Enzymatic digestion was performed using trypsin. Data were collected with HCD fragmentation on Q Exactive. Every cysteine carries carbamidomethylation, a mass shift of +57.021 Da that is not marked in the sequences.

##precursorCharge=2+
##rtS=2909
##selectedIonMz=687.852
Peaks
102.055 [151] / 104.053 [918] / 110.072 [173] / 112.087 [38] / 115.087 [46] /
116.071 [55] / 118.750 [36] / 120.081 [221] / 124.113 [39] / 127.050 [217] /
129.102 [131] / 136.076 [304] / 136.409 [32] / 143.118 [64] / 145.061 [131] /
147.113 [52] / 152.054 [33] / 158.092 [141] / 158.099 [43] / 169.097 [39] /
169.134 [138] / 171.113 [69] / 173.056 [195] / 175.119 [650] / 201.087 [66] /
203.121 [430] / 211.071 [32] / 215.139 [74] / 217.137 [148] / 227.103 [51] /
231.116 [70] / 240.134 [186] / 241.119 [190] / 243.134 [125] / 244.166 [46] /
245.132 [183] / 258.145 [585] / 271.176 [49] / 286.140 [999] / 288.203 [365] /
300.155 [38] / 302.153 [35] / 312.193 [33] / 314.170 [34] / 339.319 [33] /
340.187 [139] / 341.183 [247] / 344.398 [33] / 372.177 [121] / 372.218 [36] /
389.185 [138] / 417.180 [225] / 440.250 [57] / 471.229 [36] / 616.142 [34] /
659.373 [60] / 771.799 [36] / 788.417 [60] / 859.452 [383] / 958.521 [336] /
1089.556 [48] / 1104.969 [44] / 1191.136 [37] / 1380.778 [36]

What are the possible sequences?
N[Deamidated]GLMVAEIEELR (0.98)

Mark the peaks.
286.140 (b3), 104.053 (M immonium), 175.119 (y1), 258.145 (a3), 203.121 (internal MV-CO), 859.452 (y7), 288.203 (y2), 958.521 (y8), 417.180 (b4), 173.056 (b2), 245.132 (internal LM), 102.055 (E immonium), 217.137 (internal LM-CO), 158.092 (y1-NH3), 389.185 (a4), 145.061 (a2), 243.134 (internal EI), 372.177 (internal EIE), 215.139 (internal EI-CO), 231.116 (internal MV), 171.113 (internal GL), 201.087 (internal AE), 143.118 (internal GL-CO), 659.373 (y5), 788.417 (y6), 271.176 (y2-NH3), 1089.556 (y9), 300.155 (internal VAE), 112.087 (R-NH3 immonium), 302.153 (internal GLM), 314.170 (internal AEI)